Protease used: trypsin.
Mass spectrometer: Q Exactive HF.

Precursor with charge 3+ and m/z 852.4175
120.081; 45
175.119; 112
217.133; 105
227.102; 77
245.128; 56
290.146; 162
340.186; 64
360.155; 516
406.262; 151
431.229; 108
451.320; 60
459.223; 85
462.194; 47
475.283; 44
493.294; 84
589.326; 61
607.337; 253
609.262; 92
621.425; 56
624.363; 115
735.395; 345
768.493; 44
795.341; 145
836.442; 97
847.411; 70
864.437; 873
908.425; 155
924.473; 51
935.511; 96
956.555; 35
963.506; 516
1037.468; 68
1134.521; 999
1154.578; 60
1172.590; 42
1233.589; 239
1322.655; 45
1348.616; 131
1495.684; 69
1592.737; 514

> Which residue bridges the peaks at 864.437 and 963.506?
The gap equals 99.069 and corresponds to valine (V), which has a residue mass of 99.068.

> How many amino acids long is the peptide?
19 residues.

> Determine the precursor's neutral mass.
The expression (m/z − 1.00728) × 3 evaluates to 2554.231 Da.

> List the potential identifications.
(+304.21)-TSNQEVPFDVPELWFGDDR
Confidence in the match: very high

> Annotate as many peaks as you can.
[(175.119, "y1 +R"), (290.146, "y2 +D"), (462.194, "y4 +GD"), (609.262, "y5 +F"), (795.341, "y6 +W"), (908.425, "y7 +L"), (1037.468, "y8 +E"), (1134.521, "y9 +P"), (1233.589, "y10 +V"), (1348.616, "y11 +D"), (1495.684, "y12 +F"), (1592.737, "y13 +P"), (406.262, "b1 +(+304.21)-T"), (493.294, "b2 +S"), (607.337, "b3 +N"), (735.395, "b4 +Q"), (864.437, "b5 +E"), (963.506, "b6 +V"), (1322.655, "b9 +PFD"), (475.283, "b2-18"), (589.326, "b3-18"), (847.411, "b5-17"), (836.442, "a5"), (935.511, "a6"), (217.133, "int. PF-28"), (227.102, "int. PE"), (245.128, "int. PF"), (340.186, "int. PEL"), (360.155, "int. PFD"), (459.223, "int. VPFD"), (120.081, "imm. F")]